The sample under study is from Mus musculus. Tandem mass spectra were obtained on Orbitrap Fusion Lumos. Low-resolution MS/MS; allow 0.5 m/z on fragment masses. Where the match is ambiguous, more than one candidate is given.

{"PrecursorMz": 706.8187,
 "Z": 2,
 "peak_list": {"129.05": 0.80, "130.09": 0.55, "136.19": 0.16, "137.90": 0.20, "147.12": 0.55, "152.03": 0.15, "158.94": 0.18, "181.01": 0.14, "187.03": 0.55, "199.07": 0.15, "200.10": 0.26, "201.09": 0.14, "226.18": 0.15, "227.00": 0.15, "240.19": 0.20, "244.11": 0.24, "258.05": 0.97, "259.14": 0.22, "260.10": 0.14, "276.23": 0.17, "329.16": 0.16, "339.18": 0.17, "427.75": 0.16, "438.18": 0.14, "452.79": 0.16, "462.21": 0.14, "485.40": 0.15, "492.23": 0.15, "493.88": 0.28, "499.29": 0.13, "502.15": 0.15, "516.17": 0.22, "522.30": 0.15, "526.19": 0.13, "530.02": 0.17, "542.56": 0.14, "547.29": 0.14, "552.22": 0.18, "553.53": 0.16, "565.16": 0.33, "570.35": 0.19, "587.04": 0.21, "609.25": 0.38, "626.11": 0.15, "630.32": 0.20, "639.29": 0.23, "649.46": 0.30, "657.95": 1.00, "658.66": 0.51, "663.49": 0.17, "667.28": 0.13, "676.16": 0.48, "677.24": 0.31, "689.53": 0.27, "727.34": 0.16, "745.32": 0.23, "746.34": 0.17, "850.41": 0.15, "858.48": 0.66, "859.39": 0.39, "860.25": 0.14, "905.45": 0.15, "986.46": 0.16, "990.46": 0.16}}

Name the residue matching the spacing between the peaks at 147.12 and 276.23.
The gap equals 129.11 and corresponds to glutamate (E), which has a residue mass of 129.04.

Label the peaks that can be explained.
y1 at 147.12 | y2 at 276.23 | y4 at 492.23 | y6 at 676.16 | b2 at 187.03 | b3 at 258.05 | b4 at 329.16 | b6 at 570.35 | y1-H2O at 129.05 | y7-H3PO4 at 745.32 | y8-H3PO4 at 858.48 | y9-H3PO4 at 986.46 | b3-H2O at 240.19 | b6-H2O at 552.22 | b7-H3PO4 at 639.29 | b10-H2O at 990.46 | a2 at 158.94 | parent-H3PO4^2 at 657.95 | y8-H3PO4 iso1 at 859.39

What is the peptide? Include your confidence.
* GEAAKLS[Phospho]PSSEEK, very high